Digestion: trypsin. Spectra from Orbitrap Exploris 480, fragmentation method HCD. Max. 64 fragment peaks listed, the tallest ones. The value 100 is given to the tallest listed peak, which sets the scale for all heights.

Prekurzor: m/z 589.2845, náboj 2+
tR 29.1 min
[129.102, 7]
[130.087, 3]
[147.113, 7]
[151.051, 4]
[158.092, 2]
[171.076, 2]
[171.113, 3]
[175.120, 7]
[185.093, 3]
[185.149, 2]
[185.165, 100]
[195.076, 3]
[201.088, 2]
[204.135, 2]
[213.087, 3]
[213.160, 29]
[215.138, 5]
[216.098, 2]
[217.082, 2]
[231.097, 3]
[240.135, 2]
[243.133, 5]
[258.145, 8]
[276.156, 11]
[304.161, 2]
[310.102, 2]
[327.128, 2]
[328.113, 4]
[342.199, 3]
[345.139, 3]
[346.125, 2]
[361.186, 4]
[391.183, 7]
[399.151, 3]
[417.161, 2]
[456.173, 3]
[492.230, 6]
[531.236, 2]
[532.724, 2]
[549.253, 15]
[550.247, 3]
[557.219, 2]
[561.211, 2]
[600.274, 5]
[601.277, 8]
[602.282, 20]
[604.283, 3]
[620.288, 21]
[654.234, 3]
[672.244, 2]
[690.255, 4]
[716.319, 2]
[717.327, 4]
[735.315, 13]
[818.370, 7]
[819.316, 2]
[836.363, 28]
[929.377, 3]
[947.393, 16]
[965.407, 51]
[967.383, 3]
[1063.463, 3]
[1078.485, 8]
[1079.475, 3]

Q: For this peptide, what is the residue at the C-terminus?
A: Lysine, K.

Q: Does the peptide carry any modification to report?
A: The answer is no.

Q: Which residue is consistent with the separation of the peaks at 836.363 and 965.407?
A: Gap 129.044: glutamate (E), residue mass 129.043.

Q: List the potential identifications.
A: VIETDAGTDEK
P(correct): 99%

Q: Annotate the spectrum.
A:
185.17	a2
965.41	y9
213.16	b2
836.36	y8
620.29	y6
602.28	y6-18
947.39	y9-18
549.25	y5
735.32	y7
276.16	y2
258.15	y2-18
1078.49	y10
147.11	y1
391.18	y3
129.10	y1-18
492.23	y4
243.13	internal-IE
215.14	internal-IE-28
328.11	internal-ETD-18
130.09	y1-17
342.20	b3
231.10	internal-ET
345.14	internal-TDAG
213.09	internal-ET-18
531.24	y5-18
346.13	internal-ETD
417.16	internal-ETDA
217.08	internal-TD

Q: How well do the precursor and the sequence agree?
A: Compared with the calculated m/z (589.2828), the error amounts to +2.9 ppm.

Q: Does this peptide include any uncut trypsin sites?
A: No missed sites.